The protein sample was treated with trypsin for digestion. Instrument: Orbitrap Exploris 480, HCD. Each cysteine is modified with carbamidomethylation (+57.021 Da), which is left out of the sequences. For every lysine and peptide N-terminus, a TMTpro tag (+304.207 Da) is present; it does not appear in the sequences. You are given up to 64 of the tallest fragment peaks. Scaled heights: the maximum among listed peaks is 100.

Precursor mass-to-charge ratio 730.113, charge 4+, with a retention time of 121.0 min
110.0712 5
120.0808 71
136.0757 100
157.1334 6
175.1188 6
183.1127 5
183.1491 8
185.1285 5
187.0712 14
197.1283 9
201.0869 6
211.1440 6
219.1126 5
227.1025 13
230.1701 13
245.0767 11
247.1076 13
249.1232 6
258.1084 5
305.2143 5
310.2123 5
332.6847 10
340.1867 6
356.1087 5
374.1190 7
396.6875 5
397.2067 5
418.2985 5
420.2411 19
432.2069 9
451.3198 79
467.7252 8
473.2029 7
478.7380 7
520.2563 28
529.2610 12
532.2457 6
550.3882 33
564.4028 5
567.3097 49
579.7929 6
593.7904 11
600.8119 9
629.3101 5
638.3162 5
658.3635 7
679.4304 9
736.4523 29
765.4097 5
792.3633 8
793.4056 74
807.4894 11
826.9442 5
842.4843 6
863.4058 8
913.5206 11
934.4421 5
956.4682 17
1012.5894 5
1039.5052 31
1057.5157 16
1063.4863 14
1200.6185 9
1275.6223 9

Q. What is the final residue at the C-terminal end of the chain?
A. It is lysine (K).

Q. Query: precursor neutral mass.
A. 2916.423 Da; that is (m/z − 1.00728) times 4.

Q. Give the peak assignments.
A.
* 451.3198 = y1 +K
* 550.3882 = y2 +V
* 679.4304 = y3 +E
* 736.4523 = y4 +G
* 807.4894 = y5 +A
* 420.2411 = b1 +D
* 567.3097 = b2 +F
* 793.4056 = b4 +PE
* 956.4682 = b5 +Y
* 1057.5157 = b6 +T
* 1275.6223 = b8 +FA
* 1039.5052 = b6-H2O
* 765.4097 = a4
* 157.1334 = internal AI-CO
* 185.1285 = internal AI
* 187.0712 = internal AD
* 219.1126 = internal FA
* 227.1025 = internal PE
* 245.0767 = internal DE
* 249.1232 = internal TF
* 258.1084 = internal AGE
* 356.1087 = internal DEE-H2O
* 374.1190 = internal DEE
* 120.0808 = F immonium
* 136.0757 = Y immonium
* 305.2143 = whole tag

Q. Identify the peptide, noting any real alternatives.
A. DFPEYTFAIADEEDYAGEVK (99%)
Another precursor seems to contribute: NEEDAAELVALAQAVNAR, 3+, precursor 730.06. Ions: y1 175.1188, y6 658.3635, y8 842.4843, b5 863.4058, y9 913.5206, b6 934.4421, y10 1012.5894, b7 1063.4863